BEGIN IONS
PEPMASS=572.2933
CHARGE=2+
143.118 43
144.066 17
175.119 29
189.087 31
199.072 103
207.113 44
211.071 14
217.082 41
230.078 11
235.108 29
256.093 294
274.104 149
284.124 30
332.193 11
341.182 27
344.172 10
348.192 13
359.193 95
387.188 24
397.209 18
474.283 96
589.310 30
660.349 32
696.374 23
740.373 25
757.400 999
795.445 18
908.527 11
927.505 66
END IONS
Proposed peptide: DTGIPADIWR [99%]
Mods: none | Formula: C51H78N14O16 | Mass error: +0.0 ppm | Intensity explained: 89% | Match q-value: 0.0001 | Protein match: Methionine--tRNA ligase, cytoplasmic (Mars1, Q68FL6) | Location: 611-620 | Species: Mus musculus | Precursor neutral mass: 1142.572 Da
Fragment assignments:
175.12	y_1
189.09	a_2
199.07	b_2-18
217.08	b_2
256.09	b_3-18
274.10	b_3
284.12	int(PAD)
344.17	y_2-17
359.19	a_4
387.19	b_4
397.21	int(IPAD)
474.28	y_3
589.31	y_4
660.35	y_5
740.37	y_6-17
757.40	y_6
927.51	y_8

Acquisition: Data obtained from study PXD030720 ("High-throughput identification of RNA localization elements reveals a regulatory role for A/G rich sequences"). Source organism: Mus musculus. Protein cleavage by trypsin. MS used: Q Exactive HF. These are deconvoluted peaks, so an ion of higher charge, the precursor included, can appear at its 1+ m/z.